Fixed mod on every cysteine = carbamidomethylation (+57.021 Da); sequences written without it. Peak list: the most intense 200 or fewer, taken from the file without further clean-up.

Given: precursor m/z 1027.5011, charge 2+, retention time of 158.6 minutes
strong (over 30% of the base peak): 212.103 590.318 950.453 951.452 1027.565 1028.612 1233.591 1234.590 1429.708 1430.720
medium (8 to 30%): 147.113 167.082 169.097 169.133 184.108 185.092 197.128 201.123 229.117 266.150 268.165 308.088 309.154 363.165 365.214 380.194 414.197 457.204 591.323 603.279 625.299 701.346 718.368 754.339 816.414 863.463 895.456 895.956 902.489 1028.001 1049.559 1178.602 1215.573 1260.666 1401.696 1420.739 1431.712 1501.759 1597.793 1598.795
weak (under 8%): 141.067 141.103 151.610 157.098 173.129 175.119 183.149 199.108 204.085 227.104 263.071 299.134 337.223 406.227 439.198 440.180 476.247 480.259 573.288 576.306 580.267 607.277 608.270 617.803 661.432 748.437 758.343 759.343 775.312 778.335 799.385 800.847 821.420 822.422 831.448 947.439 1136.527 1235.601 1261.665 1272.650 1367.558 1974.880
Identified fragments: 147.113 [y(1) +K], 476.247 [y(4) +QSN], 754.339 [y(6) +YD], 950.453 [y(8) +PV], 1136.527 [y(9) +W], 1233.591 [y(10) +P], 1429.708 [y(12) +PV], 1597.793 [y(14) +PA], 457.204 [b(5)], 625.299 [b(7) +PA], 821.420 [b(9) +PV], 1215.573 [y(10)-H2O], 141.067 [b(2)-H2O], 439.198 [b(5)-H2O], 440.180 [b(5)-NH3], 607.277 [b(7)-H2O], 608.270 [b(7)-NH3], 266.150 [internal PAP], 268.165 [internal APV], 299.134 [internal SPN], 309.154 [internal PNP], 380.194 [internal PNPA], 480.259 [internal PVPW], 603.279 [internal PVYDQ], 822.422 [b(9) isotope], 951.452 [y(8) isotope], 1234.590 [y(10) isotope], 1235.601 [y(10) 2nd isotope], 1430.720 [y(12) isotope], 1431.712 [y(12) 2nd isotope], 1598.795 [y(14) isotope]
Possible peptides:
* TGSPNPAPVPWPVYDQSNK (high, 90%)
Modifications: none
Mass error: -1.4 ppm
Explained intensity: 48%
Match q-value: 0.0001
Observed mass: 2052.988 Da

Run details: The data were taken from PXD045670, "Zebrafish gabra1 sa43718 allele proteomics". Species of origin: Danio rerio. Recorded for this sample: material: whole brain homogenate. Protein digestion was performed with trypsin. Acquired on Q Exactive.